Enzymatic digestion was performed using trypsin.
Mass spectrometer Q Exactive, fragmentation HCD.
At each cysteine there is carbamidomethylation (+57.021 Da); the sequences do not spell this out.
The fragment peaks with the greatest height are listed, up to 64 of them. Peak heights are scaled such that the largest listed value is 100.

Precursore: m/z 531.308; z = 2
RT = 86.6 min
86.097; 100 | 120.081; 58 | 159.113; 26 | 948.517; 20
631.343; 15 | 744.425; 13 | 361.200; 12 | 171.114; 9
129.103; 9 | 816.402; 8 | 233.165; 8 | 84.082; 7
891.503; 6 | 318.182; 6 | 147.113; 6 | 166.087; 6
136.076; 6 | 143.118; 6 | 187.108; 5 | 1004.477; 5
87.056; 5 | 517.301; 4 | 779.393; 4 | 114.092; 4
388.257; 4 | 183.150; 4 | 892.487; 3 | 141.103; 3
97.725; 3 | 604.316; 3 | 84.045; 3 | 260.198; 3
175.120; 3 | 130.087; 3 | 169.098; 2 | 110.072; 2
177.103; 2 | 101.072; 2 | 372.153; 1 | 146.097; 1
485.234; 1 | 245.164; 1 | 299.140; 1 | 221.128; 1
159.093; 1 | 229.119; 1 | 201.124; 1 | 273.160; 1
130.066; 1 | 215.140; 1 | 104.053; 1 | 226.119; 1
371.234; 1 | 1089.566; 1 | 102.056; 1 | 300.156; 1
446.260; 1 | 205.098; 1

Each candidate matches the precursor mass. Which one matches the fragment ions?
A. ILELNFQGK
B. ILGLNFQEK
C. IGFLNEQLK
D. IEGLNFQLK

IGFLNEQLK, option C.

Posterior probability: 99%
Matched peaks: 147.113 y1; 260.198 y2; 388.257 y3; 517.301 y4; 631.343 y5; 744.425 y6; 891.503 y7; 948.517 y8; 171.114 b2; 318.182 b3; 129.103 y1-H2O; 130.087 y1-NH3; 371.234 y3-NH3; 143.118 a2; 177.103 int(GF-CO); 205.098 int(GF); 372.153 int(NEQ); 485.234 int(LNEQ); 84.045 imm. E-H2O; 84.082 imm. K-NH3; 86.097 imm. L/I; 87.056 imm. N; 101.072 imm. Q; 102.056 imm. E; 120.081 imm. F